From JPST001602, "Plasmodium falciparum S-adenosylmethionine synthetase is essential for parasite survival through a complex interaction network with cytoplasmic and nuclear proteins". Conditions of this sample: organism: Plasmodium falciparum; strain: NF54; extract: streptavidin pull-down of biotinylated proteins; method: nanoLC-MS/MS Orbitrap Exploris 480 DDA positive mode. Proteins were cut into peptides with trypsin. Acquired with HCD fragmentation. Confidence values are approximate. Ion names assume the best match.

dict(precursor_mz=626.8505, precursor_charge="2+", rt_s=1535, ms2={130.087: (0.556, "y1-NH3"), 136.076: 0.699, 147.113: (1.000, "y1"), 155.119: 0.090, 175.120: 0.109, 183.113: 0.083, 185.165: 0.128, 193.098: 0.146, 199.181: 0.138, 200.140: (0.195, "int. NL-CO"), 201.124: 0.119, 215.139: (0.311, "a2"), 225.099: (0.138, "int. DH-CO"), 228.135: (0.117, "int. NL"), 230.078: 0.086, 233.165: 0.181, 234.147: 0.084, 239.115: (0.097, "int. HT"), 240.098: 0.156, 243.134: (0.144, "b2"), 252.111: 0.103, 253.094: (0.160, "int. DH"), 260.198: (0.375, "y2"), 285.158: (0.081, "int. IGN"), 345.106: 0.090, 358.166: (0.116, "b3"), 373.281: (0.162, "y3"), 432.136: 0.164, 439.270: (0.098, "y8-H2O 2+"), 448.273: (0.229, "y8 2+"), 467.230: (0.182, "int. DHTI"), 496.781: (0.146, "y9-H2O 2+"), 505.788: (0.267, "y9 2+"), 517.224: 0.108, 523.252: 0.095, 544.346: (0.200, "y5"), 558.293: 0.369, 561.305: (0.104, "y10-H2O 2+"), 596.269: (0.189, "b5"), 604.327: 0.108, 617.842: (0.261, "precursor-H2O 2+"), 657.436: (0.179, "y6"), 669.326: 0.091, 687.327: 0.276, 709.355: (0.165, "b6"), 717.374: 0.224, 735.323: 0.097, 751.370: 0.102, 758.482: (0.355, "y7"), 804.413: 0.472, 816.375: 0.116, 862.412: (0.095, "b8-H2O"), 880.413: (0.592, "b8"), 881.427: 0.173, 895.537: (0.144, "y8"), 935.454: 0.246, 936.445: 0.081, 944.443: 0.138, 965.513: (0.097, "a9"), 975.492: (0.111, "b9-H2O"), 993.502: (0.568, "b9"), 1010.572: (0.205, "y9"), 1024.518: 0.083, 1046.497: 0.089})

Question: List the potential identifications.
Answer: LEDHTIGNLIK (very high, 99%)

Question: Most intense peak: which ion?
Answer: m/z 147.113 represents y1, namely the last residue (K), charge 1+.

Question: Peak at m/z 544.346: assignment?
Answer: m/z: 544.346 | Ion: y5 | Description: the last 5 residues (GNLIK), charge 1+

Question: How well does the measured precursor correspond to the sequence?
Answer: The m/z calculates to 626.8484, so the error is +3.3 ppm.